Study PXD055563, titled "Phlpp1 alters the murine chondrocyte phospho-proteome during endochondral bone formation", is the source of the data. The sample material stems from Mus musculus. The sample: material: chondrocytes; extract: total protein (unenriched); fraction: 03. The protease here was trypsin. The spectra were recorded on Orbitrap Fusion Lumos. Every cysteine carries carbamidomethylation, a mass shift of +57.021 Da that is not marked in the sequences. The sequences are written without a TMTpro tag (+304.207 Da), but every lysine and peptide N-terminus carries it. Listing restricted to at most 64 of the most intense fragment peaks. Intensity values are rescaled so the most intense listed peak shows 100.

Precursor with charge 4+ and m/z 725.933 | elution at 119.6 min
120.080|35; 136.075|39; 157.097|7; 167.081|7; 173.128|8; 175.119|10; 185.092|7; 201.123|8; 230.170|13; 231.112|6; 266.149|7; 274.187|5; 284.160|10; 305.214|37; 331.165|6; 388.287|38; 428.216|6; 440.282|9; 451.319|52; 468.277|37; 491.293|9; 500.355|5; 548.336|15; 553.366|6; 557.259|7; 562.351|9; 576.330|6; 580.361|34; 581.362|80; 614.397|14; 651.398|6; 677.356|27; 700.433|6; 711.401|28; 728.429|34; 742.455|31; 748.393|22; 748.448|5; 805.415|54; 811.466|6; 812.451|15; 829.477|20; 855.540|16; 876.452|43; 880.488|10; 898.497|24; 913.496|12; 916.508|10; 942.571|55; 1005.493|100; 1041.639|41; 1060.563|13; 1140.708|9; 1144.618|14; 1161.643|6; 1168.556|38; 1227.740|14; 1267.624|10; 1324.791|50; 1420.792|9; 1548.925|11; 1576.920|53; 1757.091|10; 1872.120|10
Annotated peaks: 175.119 = y1 +R, 274.187 = y2 +V, 500.355 = y4 +LI, 614.397 = y5 +N, 742.455 = y6 +Q, 855.540 = y7 +L, 942.571 = y8 +S, 1041.639 = y9 +V, 1140.708 = y10 +V, 1227.740 = y11 +S, 1324.791 = y12 +P, 1757.091 = y13 +K, 1872.120 = y14 +D, 468.277 = b1 +Y, 581.362 = b2 +I, 728.429 = b3 +F, 829.477 = b4 +T, 916.508 = b5 +S, 1144.618 = b7 +LD, 1576.920 = b8 +K, 811.466 = b4-H2O, 898.497 = b5-H2O, 440.282 = a1, 553.366 = a2, 700.433 = a3, 1548.925 = a8, 157.097 = internal-PS-CO, 167.081 = internal-PS-H2O, 173.128 = internal-SL-CO, 185.092 = internal-PS, 201.123 = internal-SL, 266.149 = internal-PSV-H2O, 284.160 = internal-PSV, 548.336 = internal-DK, 748.448 = internal-SLDK, 120.080 = immonium F, 136.075 = immonium Y, 305.214 = cleaved tag
Plausible peptides: {"YIFTSLDKPSVVSLQNLIVR": "99%"}
Bonds covered: 18 of 19 | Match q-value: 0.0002 | From protein: Rho guanine nucleotide exchange factor 2 (Arhgef2, Q60875) | Taxon: Mus musculus | Neutral mass: 2899.703 Da | Stretches of unproven order: none